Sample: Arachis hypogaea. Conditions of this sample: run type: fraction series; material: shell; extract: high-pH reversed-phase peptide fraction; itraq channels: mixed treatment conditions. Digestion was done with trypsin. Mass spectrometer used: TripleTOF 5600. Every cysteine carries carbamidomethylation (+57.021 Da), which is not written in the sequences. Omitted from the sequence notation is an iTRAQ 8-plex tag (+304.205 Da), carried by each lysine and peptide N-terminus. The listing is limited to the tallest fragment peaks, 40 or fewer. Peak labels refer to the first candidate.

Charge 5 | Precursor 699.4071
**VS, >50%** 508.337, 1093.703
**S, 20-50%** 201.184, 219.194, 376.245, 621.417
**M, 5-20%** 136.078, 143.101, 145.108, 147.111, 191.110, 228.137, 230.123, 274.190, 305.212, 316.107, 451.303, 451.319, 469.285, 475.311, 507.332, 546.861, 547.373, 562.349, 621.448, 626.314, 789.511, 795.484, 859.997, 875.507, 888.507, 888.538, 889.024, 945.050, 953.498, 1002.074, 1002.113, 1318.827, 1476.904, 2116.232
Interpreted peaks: 451.319 = y1 +K, 508.337 = y2 +G, 621.417 = y3 +I, 376.245 = b1 +A, 475.311 = b2 +V, 562.349 = b3 +S, 1093.703 = b5 +VK, 547.373 = b5^2, 1318.827 = b7 +PQ, 1476.904 = b9 +TG, 795.484 = b10^2 +I, 859.997 = b11^2 +E, 888.538 = b12^2 +G, 945.050 = b13^2 +L, 1002.074 = b14^2 +N, 2116.232 = b15 +I, 626.314 = int PQTGIE, 305.212 = tag ion
Rank 1: AVSVKPQTGIEGLNIAEDVTQLIGK
How sure: near certain, 99%
Precursor mass error: -9.7 ppm; Intensity explained: 59%; Cleavages seen: 15 of 24; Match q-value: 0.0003; Stretches of unproven order: V4-K5, P6-Q7, T8-G9, A16-L22